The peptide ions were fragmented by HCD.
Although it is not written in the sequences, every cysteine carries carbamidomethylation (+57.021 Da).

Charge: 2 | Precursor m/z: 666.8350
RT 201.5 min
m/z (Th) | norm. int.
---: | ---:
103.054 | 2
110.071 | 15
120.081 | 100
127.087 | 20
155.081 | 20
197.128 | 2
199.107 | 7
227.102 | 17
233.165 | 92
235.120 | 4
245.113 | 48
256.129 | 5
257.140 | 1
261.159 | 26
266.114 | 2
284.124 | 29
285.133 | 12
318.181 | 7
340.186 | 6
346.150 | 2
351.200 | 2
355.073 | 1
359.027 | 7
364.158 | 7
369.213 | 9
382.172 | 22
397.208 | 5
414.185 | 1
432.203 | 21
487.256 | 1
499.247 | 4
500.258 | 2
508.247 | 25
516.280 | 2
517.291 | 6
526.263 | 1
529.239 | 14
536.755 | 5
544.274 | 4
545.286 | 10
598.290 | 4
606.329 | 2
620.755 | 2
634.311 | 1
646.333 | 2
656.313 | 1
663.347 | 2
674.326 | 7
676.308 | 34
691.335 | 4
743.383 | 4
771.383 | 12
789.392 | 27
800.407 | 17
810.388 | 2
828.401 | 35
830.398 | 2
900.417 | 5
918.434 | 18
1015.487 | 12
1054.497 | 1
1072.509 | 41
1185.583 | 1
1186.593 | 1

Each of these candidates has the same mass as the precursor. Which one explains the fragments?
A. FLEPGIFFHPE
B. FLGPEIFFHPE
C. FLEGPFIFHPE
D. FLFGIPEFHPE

B, which is FLGPEIFFHPE.

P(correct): 99%
Explained peaks: imm(H) = 110.071, imm(F) = 120.081, internal GP-28 = 127.087, internal GP = 155.081, y2-18 = 227.102, a2 = 233.165, internal HP = 235.120, y2 = 245.113, internal FH-28 = 257.140, b2 = 261.159, internal GPE-18 = 266.114, internal GPE = 284.124, internal FH = 285.133, b3 = 318.181, internal PEI = 340.186, y3-18 = 364.158, y3 = 382.172, internal LGPE = 397.208, internal FFH = 432.203, internal PEIF = 487.256, y8-18^2 = 499.247, y8^2 = 508.247, a5 = 516.280, b5-18 = 526.263, y4 = 529.239, y9^2 = 536.755, b5 = 544.274, internal IFFH = 545.286, y5 = 676.308, y6-18 = 771.383, y6 = 789.392, y7-18 = 900.417, y7 = 918.434, y8 = 1015.487, y9-18 = 1054.497, y9 = 1072.509, y10 = 1185.583, y10 isotope = 1186.593